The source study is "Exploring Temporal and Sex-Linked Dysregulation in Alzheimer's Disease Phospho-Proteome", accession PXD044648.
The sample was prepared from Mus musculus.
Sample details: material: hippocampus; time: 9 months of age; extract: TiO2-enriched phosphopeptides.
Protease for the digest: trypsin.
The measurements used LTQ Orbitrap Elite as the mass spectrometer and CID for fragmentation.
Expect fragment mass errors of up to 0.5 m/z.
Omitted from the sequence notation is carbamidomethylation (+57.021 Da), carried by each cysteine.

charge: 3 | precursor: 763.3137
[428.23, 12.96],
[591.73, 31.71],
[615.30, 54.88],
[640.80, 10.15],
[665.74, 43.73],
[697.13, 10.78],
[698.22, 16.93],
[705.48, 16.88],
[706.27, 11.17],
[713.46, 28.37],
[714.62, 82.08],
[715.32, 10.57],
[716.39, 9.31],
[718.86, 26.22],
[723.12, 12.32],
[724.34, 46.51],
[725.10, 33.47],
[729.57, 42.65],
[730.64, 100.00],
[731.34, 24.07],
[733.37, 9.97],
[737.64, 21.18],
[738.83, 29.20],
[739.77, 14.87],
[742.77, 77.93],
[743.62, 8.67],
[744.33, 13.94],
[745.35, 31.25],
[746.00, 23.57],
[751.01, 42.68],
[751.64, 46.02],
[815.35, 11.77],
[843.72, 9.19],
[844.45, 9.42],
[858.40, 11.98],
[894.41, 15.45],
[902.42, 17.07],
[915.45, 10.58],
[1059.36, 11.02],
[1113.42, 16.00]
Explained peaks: 615.30 is y(10) 2+; 665.74 is y(11) 2+; 815.35 is y(14) 2+; 843.72 is y(15) 2+; 894.41 is y(16) 2+; 1059.36 is b(10); 730.64 is prec-H3PO4 3+
ID: EENQTGPTTTPS(ph)DTQDLDMK 60%; EENQTGPTTTPSDT(ph)QDLDMK 20%; EENQTGPTTT(ph)PSDTQDLDMK 5%
Neutral mass: 2286.919 Da